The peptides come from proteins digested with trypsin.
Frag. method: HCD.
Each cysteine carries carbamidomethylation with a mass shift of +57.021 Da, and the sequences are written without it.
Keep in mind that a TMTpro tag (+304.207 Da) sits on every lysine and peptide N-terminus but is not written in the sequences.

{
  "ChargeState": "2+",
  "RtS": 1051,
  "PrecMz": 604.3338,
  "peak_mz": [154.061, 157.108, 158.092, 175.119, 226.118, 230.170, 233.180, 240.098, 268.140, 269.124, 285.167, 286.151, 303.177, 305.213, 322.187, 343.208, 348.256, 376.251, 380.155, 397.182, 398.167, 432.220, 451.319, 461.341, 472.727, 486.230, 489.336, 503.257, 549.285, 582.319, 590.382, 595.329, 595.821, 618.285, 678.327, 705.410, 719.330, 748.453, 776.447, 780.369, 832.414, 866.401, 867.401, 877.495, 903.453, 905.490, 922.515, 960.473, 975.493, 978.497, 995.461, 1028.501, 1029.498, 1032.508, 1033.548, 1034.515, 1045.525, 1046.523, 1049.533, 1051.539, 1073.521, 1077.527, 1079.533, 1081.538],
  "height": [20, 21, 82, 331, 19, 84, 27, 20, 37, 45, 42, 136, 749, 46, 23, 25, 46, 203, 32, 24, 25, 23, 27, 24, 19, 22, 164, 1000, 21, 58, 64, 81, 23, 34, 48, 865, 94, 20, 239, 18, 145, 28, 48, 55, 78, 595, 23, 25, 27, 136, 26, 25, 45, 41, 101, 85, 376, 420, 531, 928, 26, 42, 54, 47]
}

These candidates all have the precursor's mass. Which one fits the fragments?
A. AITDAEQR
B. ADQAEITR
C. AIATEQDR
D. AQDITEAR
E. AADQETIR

Final answer: A, AITDAEQR. Matched b and y ions by option: 14 for A, 4 for B, 6 for C, 4 for D and 4 for E.

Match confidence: very high
Marked peaks: 157.108: y1-H2O, 158.092: y1-NH3, 175.119: y1, 285.167: y2-H2O, 286.151: y2-NH3, 303.177: y2, 305.213: whole tag, 348.256: a1, 376.251: b1, 432.220: y3, 461.341: a2, 486.230: y4-NH3, 489.336: b2, 503.257: y4, 590.382: b3, 595.329: precursor-H2O^2+, 595.821: precursor-NH3^2+, 618.285: y5, 705.410: b4, 719.330: y6, 748.453: a5, 776.447: b5, 832.414: y7, 877.495: a6, 905.490: b6, 1033.548: b7